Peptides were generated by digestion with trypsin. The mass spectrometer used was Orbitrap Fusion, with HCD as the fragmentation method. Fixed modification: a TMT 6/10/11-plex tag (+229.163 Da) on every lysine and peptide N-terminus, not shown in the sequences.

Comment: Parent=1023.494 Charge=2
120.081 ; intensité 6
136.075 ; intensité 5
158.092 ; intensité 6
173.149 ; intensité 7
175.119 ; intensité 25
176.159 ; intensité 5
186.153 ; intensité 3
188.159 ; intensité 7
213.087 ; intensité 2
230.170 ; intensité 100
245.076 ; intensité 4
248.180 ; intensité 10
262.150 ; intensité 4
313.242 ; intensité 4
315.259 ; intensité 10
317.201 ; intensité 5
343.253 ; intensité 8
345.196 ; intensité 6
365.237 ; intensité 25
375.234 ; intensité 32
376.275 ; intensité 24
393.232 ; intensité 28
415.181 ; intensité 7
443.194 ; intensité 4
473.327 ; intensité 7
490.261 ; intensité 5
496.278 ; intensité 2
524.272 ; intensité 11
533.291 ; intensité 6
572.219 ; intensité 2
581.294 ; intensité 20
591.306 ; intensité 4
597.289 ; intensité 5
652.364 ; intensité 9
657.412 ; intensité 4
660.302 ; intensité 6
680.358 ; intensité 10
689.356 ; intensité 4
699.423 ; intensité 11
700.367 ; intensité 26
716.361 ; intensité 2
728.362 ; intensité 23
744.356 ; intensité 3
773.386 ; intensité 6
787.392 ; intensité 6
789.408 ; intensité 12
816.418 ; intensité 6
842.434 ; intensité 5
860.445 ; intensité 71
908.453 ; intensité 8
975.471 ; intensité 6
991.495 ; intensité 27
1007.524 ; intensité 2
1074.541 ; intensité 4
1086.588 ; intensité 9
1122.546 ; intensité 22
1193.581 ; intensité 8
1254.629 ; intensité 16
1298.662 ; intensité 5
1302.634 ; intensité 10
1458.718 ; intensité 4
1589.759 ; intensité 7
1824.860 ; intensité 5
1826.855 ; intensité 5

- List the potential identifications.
  YMGFPM(ox)VDAPTTDISR
P(correct): 98%

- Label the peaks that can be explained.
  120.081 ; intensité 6 [immonium F]
136.075 ; intensité 5 [immonium Y]
158.092 ; intensité 6 [y(1)-NH3]
173.149 ; intensité 7 [n/a]
175.119 ; intensité 25 [y(1)]
176.159 ; intensité 5 [n/a]
186.153 ; intensité 3 [n/a]
188.159 ; intensité 7 [n/a]
213.087 ; intensité 2 [n/a]
230.170 ; intensité 100 [whole tag]
245.076 ; intensité 4 [n/a]
248.180 ; intensité 10 [n/a]
262.150 ; intensité 4 [y(2)]
313.242 ; intensité 4 [n/a]
315.259 ; intensité 10 [n/a]
317.201 ; intensité 5 [n/a]
343.253 ; intensité 8 [n/a]
345.196 ; intensité 6 [n/a]
365.237 ; intensité 25 [a(1)]
375.234 ; intensité 32 [y(3)]
376.275 ; intensité 24 [n/a]
393.232 ; intensité 28 [b(1)]
415.181 ; intensité 7 [int. PTTD]
443.194 ; intensité 4 [n/a]
473.327 ; intensité 7 [n/a]
490.261 ; intensité 5 [y(4)]
496.278 ; intensité 2 [a(2)]
524.272 ; intensité 11 [b(2)]
533.291 ; intensité 6 [n/a]
572.219 ; intensité 2 [n/a]
581.294 ; intensité 20 [b(3)]
591.306 ; intensité 4 [y(5)]
597.289 ; intensité 5 [n/a]
652.364 ; intensité 9 [n/a]
657.412 ; intensité 4 [n/a]
660.302 ; intensité 6 [n/a]
680.358 ; intensité 10 [n/a]
689.356 ; intensité 4 [n/a]
699.423 ; intensité 11 [n/a]
700.367 ; intensité 26 [a(4)]
716.361 ; intensité 2 [n/a]
728.362 ; intensité 23 [b(4)]
744.356 ; intensité 3 [n/a]
773.386 ; intensité 6 [n/a]
787.392 ; intensité 6 [n/a]
789.408 ; intensité 12 [y(7)]
816.418 ; intensité 6 [n/a]
842.434 ; intensité 5 [y(8)-H2O]
860.445 ; intensité 71 [y(8)]
908.453 ; intensité 8 [b(6)-CH4SO]
975.471 ; intensité 6 [y(9)]
991.495 ; intensité 27 [prec-CH4SO++]
1007.524 ; intensité 2 [b(7)-CH4SO]
1074.541 ; intensité 4 [y(10)]
1086.588 ; intensité 9 [n/a]
1122.546 ; intensité 22 [b(8)-CH4SO]
1193.581 ; intensité 8 [b(9)-CH4SO]
1254.629 ; intensité 16 [y(12)-CH4SO]
1298.662 ; intensité 5 [n/a]
1302.634 ; intensité 10 [n/a]
1458.718 ; intensité 4 [y(14)-CH4SO]
1589.759 ; intensité 7 [y(15)-CH4SO]
1824.860 ; intensité 5 [n/a]
1826.855 ; intensité 5 [n/a]

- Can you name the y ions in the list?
  y1, y2, y3, y4, y5, y7, y8, y9 and y10.